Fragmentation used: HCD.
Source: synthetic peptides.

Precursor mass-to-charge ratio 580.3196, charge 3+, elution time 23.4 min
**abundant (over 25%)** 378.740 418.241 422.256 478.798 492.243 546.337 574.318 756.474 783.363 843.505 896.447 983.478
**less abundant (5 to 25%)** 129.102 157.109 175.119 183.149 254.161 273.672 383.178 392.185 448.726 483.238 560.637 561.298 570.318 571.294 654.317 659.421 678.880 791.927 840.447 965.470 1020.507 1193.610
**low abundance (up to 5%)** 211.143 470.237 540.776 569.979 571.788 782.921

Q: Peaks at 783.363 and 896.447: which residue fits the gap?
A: A gap of 113.084 fits leucine or isoleucine (L/I), residue mass 113.084.

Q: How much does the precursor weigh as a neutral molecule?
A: Result 1737.937 Da; calc: (m/z − 1.00728) × 3.

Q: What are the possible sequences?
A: RPESPSEISPIKGSVR - confident

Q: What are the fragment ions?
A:
| m/z | ion |
|---|---|
| 157.109 | y1-H2O |
| 175.119 | y1 |
| 183.149 | int. PI-CO |
| 211.143 | int. PI |
| 254.161 | b2 |
| 273.672 | y5²⁺ |
| 378.740 | y7²⁺ |
| 383.178 | b7-H2O²⁺ |
| 392.185 | b7²⁺ |
| 418.241 | y4 |
| 422.256 | y8²⁺ |
| 448.726 | b8²⁺ |
| 470.237 | b4 |
| 478.798 | y9²⁺ |
| 483.238 | b9-H2O²⁺ |
| 492.243 | b9²⁺ |
| 540.776 | b10²⁺ |
| 546.337 | y5 |
| 574.318 | precursor-H2O³⁺ |
| 654.317 | b6 |
| 659.421 | y6 |
| 678.880 | y13²⁺ |
| 756.474 | y7 |
| 782.921 | b15²⁺ |
| 783.363 | b7 |
| 791.927 | y15²⁺ |
| 843.505 | y8 |
| 896.447 | b8 |
| 965.470 | b9-H2O |
| 983.478 | b9 |
| 1193.610 | b11 |

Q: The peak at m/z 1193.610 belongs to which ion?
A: m/z 1193.610 is labelled b11, which refers to the first 11 residues (RPESPSEISPI), charge 1+.

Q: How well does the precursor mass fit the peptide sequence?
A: Error -0.2 ppm vs. calculated m/z 580.3197.

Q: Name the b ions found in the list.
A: b2, b4, b6, b7, b8, b9, b10, b11 and b15.

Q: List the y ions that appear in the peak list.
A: y1, y4, y5, y6, y7, y8, y9, y13 and y15.